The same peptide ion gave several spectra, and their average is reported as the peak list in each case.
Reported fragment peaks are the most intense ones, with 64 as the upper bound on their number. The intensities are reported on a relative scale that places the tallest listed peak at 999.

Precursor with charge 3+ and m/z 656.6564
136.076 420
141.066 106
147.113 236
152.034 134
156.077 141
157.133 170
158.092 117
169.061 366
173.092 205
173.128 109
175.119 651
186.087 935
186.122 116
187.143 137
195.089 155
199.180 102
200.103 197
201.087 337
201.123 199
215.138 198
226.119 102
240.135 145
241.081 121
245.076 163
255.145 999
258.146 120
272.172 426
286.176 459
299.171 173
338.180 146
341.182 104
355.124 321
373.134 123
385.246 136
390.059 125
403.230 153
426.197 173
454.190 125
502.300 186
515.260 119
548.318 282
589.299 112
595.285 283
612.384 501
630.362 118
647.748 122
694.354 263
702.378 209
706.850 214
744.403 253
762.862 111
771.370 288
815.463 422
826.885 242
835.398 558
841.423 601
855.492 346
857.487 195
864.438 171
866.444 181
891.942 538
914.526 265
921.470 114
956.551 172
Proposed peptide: GQIQENQYQLNQVVER with a sodium ion in place of a proton (+21.982 Da); the site is not settled
Posterior probability: 99%
Protein: Cell division coordinator CpoB (cpoB, P45955) | Organism: Escherichia coli
What each peak is:
136.076 420 imm. Y
141.066 106 ?
147.113 236 ?
152.034 134 ?
156.077 141 ?
157.133 170 ?
158.092 117 a2
169.061 366 b2-NH3
173.092 205 ?
173.128 109 ?
175.119 651 y1
186.087 935 b2
186.122 116 ?
187.143 137 ?
195.089 155 ?
199.180 102 ?
200.103 197 ?
201.087 337 ?
201.123 199 ?
215.138 198 ?
226.119 102 ?
240.135 145 ?
241.081 121 ?
245.076 163 ?
255.145 999 ?
258.146 120 ?
272.172 426 ?
286.176 459 ?
299.171 173 b3
338.180 146 ?
341.182 104 ?
355.124 321 ?
373.134 123 ?
385.246 136 ?
390.059 125 ?
403.230 153 y3
426.197 173 ?
454.190 125 ?
502.300 186 y4
515.260 119 ?
548.318 282 ?
589.299 112 ?
595.285 283 ?
612.384 501 ?
630.362 118 y5
647.748 122 ?
694.354 263 ?
702.378 209 ?
706.850 214 ?
744.403 253 y6
762.862 111 y12-NH3 2+
771.370 288 y12 2+
815.463 422 ?
826.885 242 y13-NH3 2+
835.398 558 y13 2+
841.423 601 ?
855.492 346 ?
857.487 195 y7
864.438 171 ?
866.444 181 ?
891.942 538 y14 2+
914.526 265 ?
921.470 114 ?
956.551 172 ?

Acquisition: Species of origin: Escherichia coli. Fragmented by HCD.